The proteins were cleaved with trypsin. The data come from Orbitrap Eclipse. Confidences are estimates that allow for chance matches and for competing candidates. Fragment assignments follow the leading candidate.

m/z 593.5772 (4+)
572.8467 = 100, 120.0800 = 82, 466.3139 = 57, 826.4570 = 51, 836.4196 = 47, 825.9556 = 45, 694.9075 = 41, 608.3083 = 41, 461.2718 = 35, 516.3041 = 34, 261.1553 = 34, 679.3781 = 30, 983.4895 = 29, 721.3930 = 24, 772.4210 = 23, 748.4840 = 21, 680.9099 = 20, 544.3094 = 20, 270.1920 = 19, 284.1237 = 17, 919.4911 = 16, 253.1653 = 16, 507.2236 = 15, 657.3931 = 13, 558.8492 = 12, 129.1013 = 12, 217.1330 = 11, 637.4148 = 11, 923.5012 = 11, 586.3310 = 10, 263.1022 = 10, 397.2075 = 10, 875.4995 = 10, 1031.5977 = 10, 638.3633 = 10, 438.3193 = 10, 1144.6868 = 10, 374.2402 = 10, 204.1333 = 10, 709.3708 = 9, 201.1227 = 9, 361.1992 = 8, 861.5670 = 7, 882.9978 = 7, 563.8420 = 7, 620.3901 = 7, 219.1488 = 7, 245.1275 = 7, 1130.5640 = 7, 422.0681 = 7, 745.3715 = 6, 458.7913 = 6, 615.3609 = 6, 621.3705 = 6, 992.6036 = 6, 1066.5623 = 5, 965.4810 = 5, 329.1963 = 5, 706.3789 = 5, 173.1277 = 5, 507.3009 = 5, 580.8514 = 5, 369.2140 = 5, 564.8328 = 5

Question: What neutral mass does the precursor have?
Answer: The neutral mass is 2370.280 Da, from (m/z − 1.00728) × 4.

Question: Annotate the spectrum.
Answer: 204.1333 y2 +GK, 261.1553 y3 +G, 374.2402 y4 +I, 461.2718 y5 +S, 608.3083 y6 +M(+15.99), 721.3930 y7 +L, 361.1992 y7^2+, 836.4196 y8 +D, 983.4895 y9 +F, 1130.5640 y10 +F, 270.1920 b2 +LR, 466.3139 b4 +PV, 620.3901 b6 +PG, 748.4840 b7 +K, 458.7913 b9^2+ +PA, 1031.5977 b10 +D, 516.3041 b10^2+, 1144.6868 b11 +L, 572.8467 b11^2+, 621.3705 b12^2+ +P, 694.9075 b13^2+ +F, 825.9556 b15^2+ +FD, 129.1013 y1-18, 544.3094 y6-64, 657.3931 y7-64, 772.4210 y8-64, 919.4911 y9-64, 965.4810 y9-18, 1066.5623 y10-64, 253.1653 b2-17, 507.3009 b10-18^2+, 563.8420 b11-18^2+, 438.3193 a4, 173.1277 internal-SI-28, 201.1227 internal-SI, 217.1330 internal-PF-28, 245.1275 internal-PF, 263.1022 internal-FD, 284.1237 internal-PAD, 397.2075 internal-PADL, 507.2236 internal-PFFD, 120.0800 immonium F, 826.4570 b15^2+ 13C

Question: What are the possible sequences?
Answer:
1) LRPVPGKPADLPFFDLM(+15.99)SIGGK: secure